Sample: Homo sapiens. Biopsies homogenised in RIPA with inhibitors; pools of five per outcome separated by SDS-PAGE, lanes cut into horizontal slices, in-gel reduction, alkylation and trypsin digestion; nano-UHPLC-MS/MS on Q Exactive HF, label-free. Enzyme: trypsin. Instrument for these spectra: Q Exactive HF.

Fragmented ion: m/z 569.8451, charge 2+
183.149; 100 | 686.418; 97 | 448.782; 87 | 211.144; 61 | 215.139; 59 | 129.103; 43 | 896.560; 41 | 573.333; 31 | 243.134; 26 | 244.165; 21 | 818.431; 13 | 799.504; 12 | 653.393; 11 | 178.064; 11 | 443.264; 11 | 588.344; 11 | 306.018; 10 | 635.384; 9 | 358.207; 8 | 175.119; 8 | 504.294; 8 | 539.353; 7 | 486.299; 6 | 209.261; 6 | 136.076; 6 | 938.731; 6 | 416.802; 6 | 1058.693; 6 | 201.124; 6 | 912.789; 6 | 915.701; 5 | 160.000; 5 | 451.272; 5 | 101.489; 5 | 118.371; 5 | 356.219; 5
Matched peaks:
| m/z | ion |
|---|---|
| 244.165 | y_2 +PK |
| 358.207 | y_3 +N |
| 486.299 | y_4 +K |
| 573.333 | y_5 +S |
| 686.418 | y_6 +I |
| 799.504 | y_7 +I |
| 896.560 | y_8 +P |
| 448.782 | y_8++ |
| 243.134 | b_2 +LE |
| 129.103 | y_1-H2O |
| 504.294 | y_9-H2O++ |
| 215.139 | a_2 |
| 183.149 | internal-PI-CO |
| 201.124 | internal-IS |
| 211.144 | internal-PI |
| 443.264 | internal-ISKN |
| 539.353 | internal-PIISK |
| 653.393 | internal-PIISKN |
Putative peptide: LEPIISKNPK
Conf.: confident
Modified residues: none
Formula: C52H91N13O15
Cleavages seen: 7 of 9
Protein: Aldehyde oxidase (AOX1, Q06278)
Organism: Homo sapiens
Observed mass: 1137.676 Da
Order not shown by the fragments: L1-E2, P9-K10